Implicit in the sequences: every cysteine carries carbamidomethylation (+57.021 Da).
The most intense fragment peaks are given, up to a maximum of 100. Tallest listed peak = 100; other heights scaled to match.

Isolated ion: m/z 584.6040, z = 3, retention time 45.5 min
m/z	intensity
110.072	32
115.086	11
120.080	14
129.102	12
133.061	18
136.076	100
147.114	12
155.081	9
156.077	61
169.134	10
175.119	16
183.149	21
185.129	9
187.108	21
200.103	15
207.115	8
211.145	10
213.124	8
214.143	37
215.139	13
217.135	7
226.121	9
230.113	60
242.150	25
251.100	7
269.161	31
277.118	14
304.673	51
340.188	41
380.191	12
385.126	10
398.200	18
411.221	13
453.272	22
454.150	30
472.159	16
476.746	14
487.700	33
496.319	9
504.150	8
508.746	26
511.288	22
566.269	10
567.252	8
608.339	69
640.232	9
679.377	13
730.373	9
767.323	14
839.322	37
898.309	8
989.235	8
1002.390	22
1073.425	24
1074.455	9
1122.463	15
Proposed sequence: AQNSHGEDYAAPLELH
P(correct): 99%
Modifications: none; Chemical formula: C75H110N22O27; Calculated mass: 1750.7911 Da; Mass error: -0.5 ppm; Matched intensity: 52%; Protein: Cadherin-16 (CDH16, O75309); Precursor neutral mass: 1750.790 Da
Explained peaks:
m/z 136.076: imm(Y)
m/z 608.339: y5
m/z 156.077: y1
m/z 304.673: y5 2+
m/z 340.188: y6 2+
m/z 839.322: b8
m/z 110.072: imm(H)
m/z 269.161: y2
m/z 1073.425: b10
m/z 1002.390: b9
m/z 511.288: y4
m/z 453.272: internal PLEL
m/z 183.149: internal PL-CO
m/z 398.200: y3
m/z 200.103: b2
m/z 411.221: internal APLE
m/z 679.377: y6
m/z 380.191: y3-H2O
m/z 211.145: internal PL

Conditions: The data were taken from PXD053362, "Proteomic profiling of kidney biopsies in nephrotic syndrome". Taxon: Homo sapiens. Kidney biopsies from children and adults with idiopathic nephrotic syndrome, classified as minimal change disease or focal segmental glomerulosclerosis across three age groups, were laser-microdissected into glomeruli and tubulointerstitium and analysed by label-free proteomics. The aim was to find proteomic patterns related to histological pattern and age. Experimental condition: material: laser-microdissected kidney biopsy tissue (FFPE); clinical group: idiopathic nephrotic syndrome. Proteolysis was carried out with trypsin. Instrument = Orbitrap Exploris 480; fragmentation = HCD.